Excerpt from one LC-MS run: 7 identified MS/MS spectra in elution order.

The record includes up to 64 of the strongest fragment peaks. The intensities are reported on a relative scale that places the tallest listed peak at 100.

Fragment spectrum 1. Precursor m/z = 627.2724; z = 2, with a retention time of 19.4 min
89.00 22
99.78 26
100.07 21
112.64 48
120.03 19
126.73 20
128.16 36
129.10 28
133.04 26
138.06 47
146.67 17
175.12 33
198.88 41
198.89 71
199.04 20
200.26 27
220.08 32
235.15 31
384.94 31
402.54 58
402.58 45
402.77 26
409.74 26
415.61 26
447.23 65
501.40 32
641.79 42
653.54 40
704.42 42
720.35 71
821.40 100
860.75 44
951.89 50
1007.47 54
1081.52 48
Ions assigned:
133.04,a1
175.12,y1
220.08,a2
447.23,y4
720.35,y6
821.40,y7
Leading candidate: C[Carbamidomethyl]SGQTC[Carbamidomethyl]ISANR
Chance of being right: 90%
PTMs: carbamidomethylation on C1 and carbamidomethylation on C6 | Precursor error: +1.1 ppm | Bond coverage: 4 of 10 | Protein: Putative succinate semialdehyde dehydrogenase (A0A3Q0KRE5)

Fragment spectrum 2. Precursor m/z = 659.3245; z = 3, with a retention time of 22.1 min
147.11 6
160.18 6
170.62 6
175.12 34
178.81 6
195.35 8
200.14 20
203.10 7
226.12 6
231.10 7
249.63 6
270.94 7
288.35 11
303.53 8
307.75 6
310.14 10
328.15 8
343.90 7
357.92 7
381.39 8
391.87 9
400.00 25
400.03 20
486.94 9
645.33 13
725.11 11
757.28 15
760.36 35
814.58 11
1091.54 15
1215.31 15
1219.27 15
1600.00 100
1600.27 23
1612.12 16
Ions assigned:
175.12,y1
200.14,b2
645.33,y5
760.36,y6
Leading candidate: AKTEPTEETTKDLQNDR
Chance of being right: 90%
PTMs: none | Precursor error: +1.1 ppm | Bond coverage: 4 of 16 | Protein: Eukaryotic translation initiation factor 3 subunit G (A0A5K4F5N0)

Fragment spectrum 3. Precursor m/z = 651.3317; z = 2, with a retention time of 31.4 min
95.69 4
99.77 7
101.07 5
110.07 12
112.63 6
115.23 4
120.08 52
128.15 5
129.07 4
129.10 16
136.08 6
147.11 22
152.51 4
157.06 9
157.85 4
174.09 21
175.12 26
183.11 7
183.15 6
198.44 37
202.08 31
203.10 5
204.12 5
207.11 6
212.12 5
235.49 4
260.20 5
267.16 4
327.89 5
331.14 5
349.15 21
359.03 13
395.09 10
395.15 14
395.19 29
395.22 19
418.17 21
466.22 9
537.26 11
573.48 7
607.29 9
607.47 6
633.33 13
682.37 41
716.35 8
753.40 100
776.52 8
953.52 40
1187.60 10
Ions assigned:
101.07,int(AG-CO)
110.07,imm(H)
120.08,imm(F)
129.07,int(AG)
129.10,y1-H2O
147.11,y1
174.09,a2
202.08,b2
260.20,y2
331.14,b3-H2O
349.15,b3
418.17,b4-H2O
682.37,y6
753.40,y7
953.52,y9
Leading candidate: NSFSIAGNNHLK
Chance of being right: 99%
PTMs: none | Precursor error: -2.7 ppm | Bond coverage: 6 of 11 | Protein: PDZ domain-containing protein (A0A3Q0KF90)

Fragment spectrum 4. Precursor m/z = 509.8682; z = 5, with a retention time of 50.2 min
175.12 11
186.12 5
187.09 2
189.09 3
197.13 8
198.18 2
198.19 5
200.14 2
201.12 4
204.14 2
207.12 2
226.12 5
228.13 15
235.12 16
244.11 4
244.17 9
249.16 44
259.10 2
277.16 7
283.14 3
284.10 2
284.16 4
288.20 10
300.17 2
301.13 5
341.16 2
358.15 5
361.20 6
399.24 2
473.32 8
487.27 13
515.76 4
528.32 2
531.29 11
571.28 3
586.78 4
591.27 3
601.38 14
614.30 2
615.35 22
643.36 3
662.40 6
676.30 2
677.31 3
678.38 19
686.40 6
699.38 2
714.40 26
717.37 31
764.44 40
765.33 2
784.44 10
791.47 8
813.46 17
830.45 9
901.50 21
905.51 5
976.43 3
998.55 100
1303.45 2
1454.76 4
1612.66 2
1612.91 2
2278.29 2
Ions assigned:
175.12,y1
186.12,int(KG)
197.13,int(PV)
200.14,y3-NH3(2+)
207.12,int(PH-CO)
235.12,int(PH)
244.11,int(GW)
249.16,a2
277.16,b2
300.17,int(GNK)
301.13,int(WN)
358.15,int(GWN)
399.24,int(VGNK)
473.32,y4
601.38,y5
699.38,y11(2+)
764.44,y6
901.50,y7
998.55,y8
1454.76,y12
Leading candidate: YLPVGNKGDFGWNVPHYQGIKR
Chance of being right: 90%
PTMs: none | Precursor error: +0.8 ppm | Bond coverage: 9 of 21

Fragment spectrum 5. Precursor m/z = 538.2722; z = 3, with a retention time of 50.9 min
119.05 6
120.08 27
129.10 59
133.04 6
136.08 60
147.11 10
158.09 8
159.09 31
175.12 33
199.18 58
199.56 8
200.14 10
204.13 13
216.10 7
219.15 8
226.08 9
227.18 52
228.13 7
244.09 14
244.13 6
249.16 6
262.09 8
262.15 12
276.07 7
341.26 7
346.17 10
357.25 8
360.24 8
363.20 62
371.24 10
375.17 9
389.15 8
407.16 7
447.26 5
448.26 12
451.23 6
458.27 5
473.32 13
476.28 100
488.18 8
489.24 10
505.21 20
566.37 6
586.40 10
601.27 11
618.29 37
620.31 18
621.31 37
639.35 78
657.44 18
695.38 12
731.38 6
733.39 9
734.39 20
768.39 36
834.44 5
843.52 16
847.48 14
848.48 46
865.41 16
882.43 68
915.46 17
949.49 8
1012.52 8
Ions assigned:
136.08,imm(Y)
158.09,y1-NH3
175.12,y1
199.18,int(LL-CO)
200.14,int(NL-CO)
216.10,int(NE-CO)
226.08,int(NE-H2O)
227.18,int(LL)
228.13,int(NL)
244.09,int(NE)
244.13,b2
262.09,int(M[Oxidation]N)
262.15,y2
346.17,y3-NH3
363.20,y3
375.17,int(M[Oxidation]NL)
407.16,int(NEY)
458.27,y4-H2O
476.28,y4
488.18,b4-NH3
505.21,b4
601.27,b5-NH3
618.29,b5
639.35,y5
731.38,b6
768.39,y6
865.41,y7-NH3
882.43,y7
Leading candidate: DKM[Oxidation]NLLNEYLTSR
Chance of being right: 98%
PTMs: oxidation on M3 | Precursor error: +1.3 ppm | Bond coverage: 10 of 12 | Protein: Secreted protein (A0A5K4F4B1)

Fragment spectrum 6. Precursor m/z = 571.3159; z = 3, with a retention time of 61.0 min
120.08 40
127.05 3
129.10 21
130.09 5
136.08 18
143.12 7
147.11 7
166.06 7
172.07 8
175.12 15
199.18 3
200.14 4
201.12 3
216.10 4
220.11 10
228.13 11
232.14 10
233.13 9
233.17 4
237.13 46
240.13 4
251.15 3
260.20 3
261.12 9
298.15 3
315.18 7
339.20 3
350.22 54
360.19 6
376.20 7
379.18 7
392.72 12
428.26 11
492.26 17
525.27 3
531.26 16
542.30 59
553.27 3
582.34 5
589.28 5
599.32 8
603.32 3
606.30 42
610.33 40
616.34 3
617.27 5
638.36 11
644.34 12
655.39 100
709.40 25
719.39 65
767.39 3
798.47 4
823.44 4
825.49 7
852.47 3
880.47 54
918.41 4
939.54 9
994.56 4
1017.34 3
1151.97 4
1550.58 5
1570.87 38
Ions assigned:
136.08,imm(Y)
172.07,int(NG)
175.12,y1
200.14,int(LN-CO)
228.13,int(LN)
232.14,y2
233.13,int(PY-CO)
237.13,b2
251.15,int(HL)
261.12,int(PY)
315.18,y3-CH4SO
350.22,b3
360.19,int(PYV)
379.18,y3
428.26,y4-CH4SO
492.26,y4
531.26,int(PYVNG)
542.30,y5-CH4SO
582.34,a5
589.28,y5-NH3
606.30,y5
610.33,b5
644.34,int(PYVNGI)
655.39,y6-CH4SO
709.40,b6
719.39,y6
823.44,b7
825.49,y8-CH4SO
852.47,a8
880.47,b8
939.54,y9-CH4SO
Leading candidate: VHLPYVNGILNLM[Oxidation]GR
Chance of being right: 99%
PTMs: oxidation on M13 | Precursor error: +1.1 ppm | Bond coverage: 12 of 14 | Protein: Transmembrane protein 256 homolog (G4VS51)

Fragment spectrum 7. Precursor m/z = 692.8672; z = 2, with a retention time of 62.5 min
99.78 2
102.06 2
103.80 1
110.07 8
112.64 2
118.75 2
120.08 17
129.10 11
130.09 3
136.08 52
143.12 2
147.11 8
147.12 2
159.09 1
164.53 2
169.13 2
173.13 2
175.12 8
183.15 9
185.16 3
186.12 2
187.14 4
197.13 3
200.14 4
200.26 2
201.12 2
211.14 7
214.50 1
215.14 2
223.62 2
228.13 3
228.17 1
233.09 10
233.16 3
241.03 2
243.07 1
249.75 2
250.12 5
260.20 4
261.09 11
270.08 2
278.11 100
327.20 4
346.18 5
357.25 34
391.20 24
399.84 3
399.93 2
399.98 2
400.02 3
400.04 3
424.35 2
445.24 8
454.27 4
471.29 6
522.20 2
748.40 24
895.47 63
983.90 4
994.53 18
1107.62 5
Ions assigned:
120.08,imm(F)
129.10,y1-H2O
130.09,y1-NH3
136.08,imm(Y)
147.11,y1
183.15,int(PL-CO)
200.14,int(NL-CO)
211.14,int(PL)
228.13,int(NL)
250.12,a2
260.20,y2
261.09,b2-NH3
278.11,b2
327.20,int(NLV)
357.25,y3
391.20,b3
454.27,y4-NH3
471.29,y4
748.40,y7
895.47,y8
994.53,y9
1107.62,y10
Leading candidate: YNLVFGGYNPLK
Chance of being right: 99%
PTMs: none | Precursor error: +0.8 ppm | Bond coverage: 8 of 11 | Protein: BTB domain-containing protein (A0A5K4F8A7)

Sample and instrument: The sample was obtained from Schistosoma mansoni. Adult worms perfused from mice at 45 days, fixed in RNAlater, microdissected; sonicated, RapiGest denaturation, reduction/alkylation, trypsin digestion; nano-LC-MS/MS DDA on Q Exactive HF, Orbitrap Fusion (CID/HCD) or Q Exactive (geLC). Digestion protease: trypsin.